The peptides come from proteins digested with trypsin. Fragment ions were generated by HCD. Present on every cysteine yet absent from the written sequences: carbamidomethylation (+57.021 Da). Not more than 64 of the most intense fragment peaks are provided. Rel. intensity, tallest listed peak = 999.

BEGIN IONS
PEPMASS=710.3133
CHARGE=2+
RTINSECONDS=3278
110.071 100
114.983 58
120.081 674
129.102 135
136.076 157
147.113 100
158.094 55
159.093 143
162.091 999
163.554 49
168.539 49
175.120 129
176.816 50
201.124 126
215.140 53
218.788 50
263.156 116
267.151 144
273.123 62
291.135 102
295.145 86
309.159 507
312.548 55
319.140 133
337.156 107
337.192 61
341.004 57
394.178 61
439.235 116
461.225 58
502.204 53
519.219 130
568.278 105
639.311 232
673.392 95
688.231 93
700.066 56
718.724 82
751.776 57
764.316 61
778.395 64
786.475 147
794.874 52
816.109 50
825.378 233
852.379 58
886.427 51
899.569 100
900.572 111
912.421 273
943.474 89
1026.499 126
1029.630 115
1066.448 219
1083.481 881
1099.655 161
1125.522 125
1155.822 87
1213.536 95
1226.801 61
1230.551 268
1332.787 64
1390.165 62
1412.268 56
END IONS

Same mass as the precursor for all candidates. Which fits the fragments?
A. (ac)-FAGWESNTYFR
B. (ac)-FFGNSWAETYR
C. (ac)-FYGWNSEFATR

Answer: B
b and y ions matched to peaks: 2 for A, 11 for B and 2 for C.

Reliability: highly likely
Peak labels:
m/z 120.081: imm F
m/z 136.076: imm Y
m/z 158.094: y1-NH3
m/z 159.093: imm W
m/z 162.091: a1
m/z 175.120: y1
m/z 309.159: a2
m/z 319.140: b2-H2O
m/z 337.156: b2
m/z 394.178: b3
m/z 439.235: y3
m/z 568.278: y4
m/z 639.311: y5
m/z 764.316: b6-NH3
m/z 825.378: y6
m/z 852.379: b7
m/z 912.421: y7
m/z 1066.448: y9-NH3
m/z 1083.481: y9
m/z 1213.536: y10-NH3
m/z 1230.551: y10